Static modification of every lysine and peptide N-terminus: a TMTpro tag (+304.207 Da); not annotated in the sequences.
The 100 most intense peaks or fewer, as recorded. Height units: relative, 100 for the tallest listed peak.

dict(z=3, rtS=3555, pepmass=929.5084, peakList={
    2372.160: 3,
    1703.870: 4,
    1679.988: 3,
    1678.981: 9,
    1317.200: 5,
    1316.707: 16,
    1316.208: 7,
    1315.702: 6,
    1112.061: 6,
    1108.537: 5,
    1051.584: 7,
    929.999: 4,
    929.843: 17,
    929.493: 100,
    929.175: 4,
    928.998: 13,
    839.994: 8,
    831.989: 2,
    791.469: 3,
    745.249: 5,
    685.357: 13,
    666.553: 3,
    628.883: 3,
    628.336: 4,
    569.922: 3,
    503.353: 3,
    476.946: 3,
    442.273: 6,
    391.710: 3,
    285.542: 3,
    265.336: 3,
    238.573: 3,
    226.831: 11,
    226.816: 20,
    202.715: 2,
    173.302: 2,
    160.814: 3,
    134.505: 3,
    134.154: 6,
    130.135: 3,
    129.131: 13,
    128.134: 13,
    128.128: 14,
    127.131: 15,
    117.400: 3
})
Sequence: HNEPYYPPVEPARPVGDLK [strong, 90%]
Formula: C116[13C]14H198N28[15N]4O35 | Calculated mass: 2785.5048 Da | Precursor mass error: -0.5 ppm | Cleavages seen: 7 of 18 | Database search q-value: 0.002 | Measured neutral mass: 2785.503 Da
Labelled peaks:
127.131: reporter ion
128.128: reporter ion
685.357: b3
129.131: reporter ion
128.134: reporter ion
1678.981: y13
839.994: y13 2+
1051.584: y16 2+
1112.061: b17 2+
134.154: reporter ion
442.273: b1
1108.537: b6
1679.988: y13 M+1
628.883: y9 2+
391.710: b4 2+
791.469: y12 2+
130.135: reporter ion

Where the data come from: The protease used was trypsin. The mass spectrometer used for acquisition was Orbitrap Fusion Lumos.